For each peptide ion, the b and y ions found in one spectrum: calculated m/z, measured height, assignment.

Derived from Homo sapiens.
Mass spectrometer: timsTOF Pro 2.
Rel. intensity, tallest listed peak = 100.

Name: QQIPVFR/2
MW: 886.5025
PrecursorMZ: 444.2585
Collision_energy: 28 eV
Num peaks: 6
257.124 15 b(2)
370.208 35 b(3)
421.256 16 y(3)
518.309 100 y(4)
631.393 29 y(5)
759.451 28 y(6)

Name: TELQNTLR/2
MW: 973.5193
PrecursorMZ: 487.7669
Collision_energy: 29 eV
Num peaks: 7
231.098 30 b(2)
344.182 71 b(3)
389.251 25 y(3)
503.294 65 y(4)
631.352 77 y(5)
744.436 100 y(6)
873.479 18 y(7)

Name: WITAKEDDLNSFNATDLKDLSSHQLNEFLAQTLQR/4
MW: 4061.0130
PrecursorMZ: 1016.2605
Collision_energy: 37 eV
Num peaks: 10
517.309 100 y(4)
553.304 51 y(9)²⁺
645.368 45 y(5)
716.405 40 y(6)
803.381 38 b(14)²⁺
829.489 43 y(7)
844.420 38 b(7)
976.557 30 y(8)
1105.600 42 y(9)
1321.680 47 y(23)²⁺

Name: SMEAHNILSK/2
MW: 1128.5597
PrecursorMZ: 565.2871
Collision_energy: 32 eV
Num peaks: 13
234.145 90 y(2)
347.229 59 y(3)
348.122 67 b(3)
460.313 91 y(4)
556.218 100 b(5)
574.356 69 y(5)
670.261 55 b(6)
711.415 59 y(6)
782.452 31 y(7)
783.345 41 b(7)
896.429 38 b(8)
911.495 92 y(8)
1042.535 33 y(9)

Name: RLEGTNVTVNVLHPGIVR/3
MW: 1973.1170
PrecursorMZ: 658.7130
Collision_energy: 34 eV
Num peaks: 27
385.711 25 b(7)²⁺
399.235 12 b(3)
436.235 43 b(8)²⁺
445.782 33 y(8)²⁺
485.769 37 b(9)²⁺
502.804 72 y(9)²⁺
541.346 100 y(5)
542.791 58 b(10)²⁺
552.338 45 y(10)²⁺
557.304 21 b(5)
592.325 40 b(11)²⁺
602.862 35 y(11)²⁺
652.396 26 y(12)²⁺
671.347 31 b(6)
678.405 52 y(6)
717.397 48 b(13)²⁺
770.416 42 b(7)
791.489 8 y(7)
871.463 43 b(8)
890.557 36 y(8)
909.515 24 y(17)²⁺
970.532 19 b(9)
1004.600 27 y(9)
1084.575 42 b(10)
1103.668 40 y(10)
1183.643 39 b(11)
1296.727 45 b(12)

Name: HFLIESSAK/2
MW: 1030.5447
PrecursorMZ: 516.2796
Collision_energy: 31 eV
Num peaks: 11
285.135 58 b(2)
392.214 62 y(4)
398.219 54 b(3)
511.303 100 b(4)
521.257 73 y(5)
634.341 30 y(6)
640.345 21 b(5)
727.377 28 b(6)
747.425 66 y(7)
885.446 46 b(8)
894.493 81 y(8)

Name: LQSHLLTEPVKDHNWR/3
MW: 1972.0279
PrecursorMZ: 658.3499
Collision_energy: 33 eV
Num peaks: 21
242.150 58 b(2)
361.198 39 y(2)
428.215 75 y(6)²⁺
466.241 44 b(4)
526.275 55 y(8)²⁺
612.300 37 y(4)
641.320 100 y(10)²⁺
681.375 20 b(12)²⁺
692.409 25 b(6)
697.862 35 y(11)²⁺
727.327 69 y(5)
754.404 51 y(12)²⁺
793.457 74 b(7)
822.934 60 y(13)²⁺
855.422 56 y(6)
866.450 53 y(14)²⁺
922.499 42 b(8)
930.479 43 y(15)²⁺
954.490 43 y(7)
1051.543 36 y(8)
1118.620 13 b(10)

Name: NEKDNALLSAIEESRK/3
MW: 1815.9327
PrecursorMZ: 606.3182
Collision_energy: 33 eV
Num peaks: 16
390.246 36 y(3)
393.193 56 b(7)²⁺
460.246 62 y(8)²⁺
516.788 56 y(9)²⁺
519.289 54 y(4)
601.258 47 b(5)
648.331 58 y(5)
672.295 100 b(6)
723.383 39 y(13)²⁺
761.415 36 y(6)
785.379 31 b(7)
832.452 37 y(7)
898.463 28 b(8)
919.484 27 y(8)
1032.568 28 y(9)
1056.532 39 b(10)

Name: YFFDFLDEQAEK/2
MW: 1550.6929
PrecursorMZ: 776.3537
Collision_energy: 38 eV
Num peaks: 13
311.139 100 b(2)
458.207 32 b(3)
475.251 66 y(4)
573.234 57 b(4)
604.294 39 y(5)
719.321 59 y(6)
720.303 37 b(5)
832.405 59 y(7)
833.387 36 b(6)
979.473 47 y(8)
1094.500 41 y(9)
1241.568 41 y(10)
1388.637 25 y(11)

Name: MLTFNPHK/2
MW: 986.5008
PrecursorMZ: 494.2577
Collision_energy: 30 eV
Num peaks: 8
245.132 48 b(2)
284.172 49 y(2)
346.180 39 b(3)
381.224 82 y(3)
495.267 85 y(4)
642.336 57 y(5)
743.383 100 y(6)
856.468 55 y(7)

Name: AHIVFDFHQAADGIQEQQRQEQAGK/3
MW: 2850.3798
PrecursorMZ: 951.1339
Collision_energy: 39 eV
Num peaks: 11
322.187 54 b(3)
421.256 27 b(4)
536.778 44 y(9)²⁺
683.351 76 b(6)
750.382 46 y(13)²⁺
1072.549 31 y(9)
1085.025 22 y(19)²⁺
1142.539 31 y(20)²⁺
1216.073 41 y(21)²⁺
1265.607 52 y(22)²⁺
1322.149 100 y(23)²⁺

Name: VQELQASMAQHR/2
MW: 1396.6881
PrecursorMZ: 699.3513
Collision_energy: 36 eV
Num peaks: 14
312.178 74 y(2)
357.177 100 b(3)
440.236 60 y(3)
470.261 57 b(4)
598.320 47 b(5)
642.314 21 y(5)
669.357 44 b(6)
729.346 61 y(6)
756.389 46 b(7)
800.383 42 y(7)
928.442 34 y(8)
958.466 43 b(9)
1041.526 76 y(9)
1170.568 20 y(10)